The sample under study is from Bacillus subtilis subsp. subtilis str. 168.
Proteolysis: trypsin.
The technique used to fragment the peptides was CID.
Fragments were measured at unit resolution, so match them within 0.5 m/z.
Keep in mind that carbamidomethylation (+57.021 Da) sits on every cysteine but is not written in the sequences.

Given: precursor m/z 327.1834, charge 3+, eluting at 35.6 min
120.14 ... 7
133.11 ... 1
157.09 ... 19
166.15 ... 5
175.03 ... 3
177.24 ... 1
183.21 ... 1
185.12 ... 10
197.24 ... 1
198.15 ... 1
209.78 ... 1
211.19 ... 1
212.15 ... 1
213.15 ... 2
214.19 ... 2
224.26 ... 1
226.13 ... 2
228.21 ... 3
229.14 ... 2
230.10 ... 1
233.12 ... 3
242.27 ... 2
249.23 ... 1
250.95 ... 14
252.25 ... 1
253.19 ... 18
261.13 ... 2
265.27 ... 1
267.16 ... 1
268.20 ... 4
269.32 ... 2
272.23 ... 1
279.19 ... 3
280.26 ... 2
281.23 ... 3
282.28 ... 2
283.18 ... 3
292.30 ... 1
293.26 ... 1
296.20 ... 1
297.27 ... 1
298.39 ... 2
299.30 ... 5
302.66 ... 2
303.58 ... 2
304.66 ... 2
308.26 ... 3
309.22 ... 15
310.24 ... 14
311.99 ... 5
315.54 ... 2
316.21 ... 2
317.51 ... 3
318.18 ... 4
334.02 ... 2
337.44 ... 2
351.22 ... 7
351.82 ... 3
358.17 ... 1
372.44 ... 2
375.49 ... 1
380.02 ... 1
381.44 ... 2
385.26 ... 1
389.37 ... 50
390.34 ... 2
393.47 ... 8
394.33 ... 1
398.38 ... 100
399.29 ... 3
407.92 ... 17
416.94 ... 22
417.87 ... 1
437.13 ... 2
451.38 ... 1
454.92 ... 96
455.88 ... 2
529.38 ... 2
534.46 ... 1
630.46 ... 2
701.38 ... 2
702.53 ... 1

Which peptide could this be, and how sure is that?
ALEHIHLF
How sure: near certain, 99%
Lower-ranked matches: none found

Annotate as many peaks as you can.
398.38 = y6(2+); 454.92 = y7(2+); 389.37 = y6-H2O(2+); 157.09 = a2; 407.92 = b7(2+); 185.12 = b2; 120.14 = Imm-F; 351.22 = b6(2+); 166.15 = y1; 279.19 = y2; 261.13 = y2-H2O; 226.13 = b4(2+); 529.38 = y4

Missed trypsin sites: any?
Zero missed sites.